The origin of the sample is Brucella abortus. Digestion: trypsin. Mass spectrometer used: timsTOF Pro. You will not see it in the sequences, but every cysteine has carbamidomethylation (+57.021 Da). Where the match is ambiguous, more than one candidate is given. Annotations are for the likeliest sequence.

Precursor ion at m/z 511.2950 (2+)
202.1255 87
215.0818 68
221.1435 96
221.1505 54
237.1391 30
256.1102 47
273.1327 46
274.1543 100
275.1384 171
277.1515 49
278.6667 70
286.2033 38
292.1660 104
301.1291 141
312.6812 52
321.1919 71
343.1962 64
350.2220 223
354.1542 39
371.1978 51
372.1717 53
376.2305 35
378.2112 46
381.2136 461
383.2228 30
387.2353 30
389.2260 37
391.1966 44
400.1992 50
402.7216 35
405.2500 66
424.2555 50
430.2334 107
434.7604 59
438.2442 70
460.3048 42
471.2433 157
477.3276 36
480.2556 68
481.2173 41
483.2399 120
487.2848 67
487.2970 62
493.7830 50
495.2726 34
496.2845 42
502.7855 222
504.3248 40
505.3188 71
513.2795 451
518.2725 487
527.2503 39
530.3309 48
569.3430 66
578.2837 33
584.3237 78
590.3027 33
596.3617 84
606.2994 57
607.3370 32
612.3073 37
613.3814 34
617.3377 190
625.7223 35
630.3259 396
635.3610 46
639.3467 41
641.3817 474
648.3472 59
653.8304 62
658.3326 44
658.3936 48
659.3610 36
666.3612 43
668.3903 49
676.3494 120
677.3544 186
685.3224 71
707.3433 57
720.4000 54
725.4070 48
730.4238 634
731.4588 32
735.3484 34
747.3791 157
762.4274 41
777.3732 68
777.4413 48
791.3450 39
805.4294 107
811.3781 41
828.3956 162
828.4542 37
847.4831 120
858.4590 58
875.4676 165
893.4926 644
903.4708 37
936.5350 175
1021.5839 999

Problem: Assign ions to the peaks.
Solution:
381.2136,y_3
518.2725,y_4
617.3377,y_5
730.4238,y_6
893.4926,y_7
292.1660,b_2
405.2500,b_3
504.3248,b_4
641.3817,b_5
321.1919,b_5++
402.7216,b_6++
875.4676,b_7
438.2442,b_7++
274.1543,b_2-H2O
275.1384,b_2-NH3
387.2353,b_3-H2O
487.2970,b_4-NH3
312.6812,b_5-NH3++
858.4590,b_7-NH3
613.3814,a_5
847.4831,a_7
502.7855,parent-NH3++
1021.5839,parent
350.2220,internal IVH
400.1992,internal VHY
513.2795,internal YIVH

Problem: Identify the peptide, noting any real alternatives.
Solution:
1) KYIVHYAK [0.99]

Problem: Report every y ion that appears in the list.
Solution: y3, y4, y5, y6 and y7.

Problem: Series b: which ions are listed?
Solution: b2, b3, b4, b5, b6 and b7.

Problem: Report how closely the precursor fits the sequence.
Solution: Computed m/z 511.2951, giving -0.2 ppm error.

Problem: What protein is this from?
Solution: Hypothetical lipoprotein (BruAb1_1361, Q57CE2), residues 116 to 123.